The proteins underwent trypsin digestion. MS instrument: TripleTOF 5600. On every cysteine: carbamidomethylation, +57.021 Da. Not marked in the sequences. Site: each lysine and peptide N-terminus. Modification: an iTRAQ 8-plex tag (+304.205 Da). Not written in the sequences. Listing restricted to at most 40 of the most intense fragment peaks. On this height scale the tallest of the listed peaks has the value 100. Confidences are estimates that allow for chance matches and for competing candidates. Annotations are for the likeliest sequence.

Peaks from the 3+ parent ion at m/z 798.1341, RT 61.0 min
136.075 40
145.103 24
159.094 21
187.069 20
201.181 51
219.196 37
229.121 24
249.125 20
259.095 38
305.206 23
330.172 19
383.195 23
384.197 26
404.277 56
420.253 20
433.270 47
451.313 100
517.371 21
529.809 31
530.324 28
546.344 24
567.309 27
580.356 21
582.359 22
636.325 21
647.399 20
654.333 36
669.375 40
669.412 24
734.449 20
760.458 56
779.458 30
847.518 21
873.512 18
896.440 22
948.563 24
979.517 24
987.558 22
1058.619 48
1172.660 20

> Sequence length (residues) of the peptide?
Number of residues: 16.

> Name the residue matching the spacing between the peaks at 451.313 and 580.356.
The interval measures 129.043 and matches glutamate (E), residue mass 129.043.

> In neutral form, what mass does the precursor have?
Result 2391.380 Da; calc: (m/z − 1.00728) × 3.

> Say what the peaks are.
451.313: y1, 580.356: y2, 779.458: y4, 404.277: b1, 517.371: b2, 760.458: b4, 987.558: b6, 1058.619: b7

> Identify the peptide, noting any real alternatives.
VIENINALISELAQEK - near certain, 99%

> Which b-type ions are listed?
b1, b2, b4, b6 and b7.

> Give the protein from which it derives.
Uncharacterized protein (Ahy_A02g008543, A0A445EEW4), residues 659 to 674 (shared; other genes: 1).